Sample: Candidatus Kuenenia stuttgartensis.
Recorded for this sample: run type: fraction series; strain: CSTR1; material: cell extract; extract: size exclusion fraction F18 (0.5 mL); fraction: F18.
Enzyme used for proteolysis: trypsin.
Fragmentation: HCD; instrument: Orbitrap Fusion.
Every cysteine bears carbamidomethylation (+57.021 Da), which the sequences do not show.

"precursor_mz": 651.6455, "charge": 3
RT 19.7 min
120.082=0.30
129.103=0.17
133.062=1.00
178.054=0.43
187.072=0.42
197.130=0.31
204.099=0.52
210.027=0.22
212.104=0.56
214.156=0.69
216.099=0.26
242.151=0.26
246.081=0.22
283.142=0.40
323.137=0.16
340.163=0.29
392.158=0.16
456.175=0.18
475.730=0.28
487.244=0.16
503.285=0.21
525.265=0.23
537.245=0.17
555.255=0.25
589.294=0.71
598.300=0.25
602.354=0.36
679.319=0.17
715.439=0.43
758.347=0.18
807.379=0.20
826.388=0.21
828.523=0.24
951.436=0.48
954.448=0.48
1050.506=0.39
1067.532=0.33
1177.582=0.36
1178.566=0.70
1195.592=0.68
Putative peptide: QIFGAEHANVQPNAGSQAN 0.90
Theoretical neutral mass: 1951.9137 Da
Precursor mass error: +0.5 ppm
Intensity explained: 68%
Backbone bonds with an ion: 5 of 18
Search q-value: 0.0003
Protein: Serine hydroxymethyltransferase (glyA, A0A2C9CE24)
Residues: 80-98
Termini: one end was not made by the enzyme
What each peak is: 120.082 imm. F, 133.062 y1, 187.072 y2-NH3, 204.099 y2, 212.104 int. PN, 214.156 a2, 216.099 int. SQ, 242.151 b2, 283.142 int. PNA, 340.163 int. QPN, 475.730 b9-H2O++, 525.265 b10-H2O++, 555.255 int. PNAGSQ, 589.294 b11-H2O++, 598.300 b11++, 758.347 y8, 951.436 b9-NH3, 1050.506 b10-NH3, 1067.532 b10, 1177.582 b11-H2O, 1178.566 b11-NH3, 1195.592 b11